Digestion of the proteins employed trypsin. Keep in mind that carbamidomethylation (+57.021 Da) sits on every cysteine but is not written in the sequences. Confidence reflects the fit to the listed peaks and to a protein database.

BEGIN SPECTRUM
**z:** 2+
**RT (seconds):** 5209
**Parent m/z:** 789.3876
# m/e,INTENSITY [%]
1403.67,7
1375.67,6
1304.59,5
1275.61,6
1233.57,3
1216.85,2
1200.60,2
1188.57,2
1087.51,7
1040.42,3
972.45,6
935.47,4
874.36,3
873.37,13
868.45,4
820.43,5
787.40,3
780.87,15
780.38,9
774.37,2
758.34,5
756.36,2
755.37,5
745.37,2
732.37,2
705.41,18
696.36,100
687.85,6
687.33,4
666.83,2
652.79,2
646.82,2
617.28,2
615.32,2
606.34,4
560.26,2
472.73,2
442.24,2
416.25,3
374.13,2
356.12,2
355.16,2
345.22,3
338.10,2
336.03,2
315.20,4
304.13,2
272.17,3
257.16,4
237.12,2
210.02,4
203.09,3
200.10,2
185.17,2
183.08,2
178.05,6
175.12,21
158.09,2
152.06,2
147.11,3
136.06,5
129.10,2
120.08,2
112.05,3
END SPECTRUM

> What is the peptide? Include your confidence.
ADVSNRDDVFNAVR
Confidence: 99%

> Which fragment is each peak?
{"175.12": "y1 +R", "345.22": "y3 +AV", "606.34": "y5 +FN", "705.41": "y6 +V", "820.43": "y7 +D", "935.47": "y8 +D", "646.82": "y11++ +SNR", "696.36": "y12++ +V", "758.34": "b7", "873.37": "b8 +D", "972.45": "b9 +V", "560.26": "b10++ +F", "1233.57": "b11 +N", "617.28": "b11++", "1304.59": "b12 +A", "652.79": "b12++", "1403.67": "b13 +V", "158.09": "y1-NH3", "257.16": "y2-NH3", "442.24": "y4-NH3", "1188.57": "y10-NH3", "1275.61": "y11-NH3", "687.85": "y12-NH3++", "745.37": "y13-NH3++", "355.16": "b4-H2O", "780.38": "p-H2O++", "780.87": "p-NH3++", "120.08": "immonium F"}

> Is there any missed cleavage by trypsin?
1 (after R6).

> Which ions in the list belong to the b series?
b7, b8, b9, b10, b11, b12 and b13.

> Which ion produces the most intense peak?
m/z 696.36 is due to y12++, that is, the last 12 residues (VSNRDDVFNAVR), charge 2+.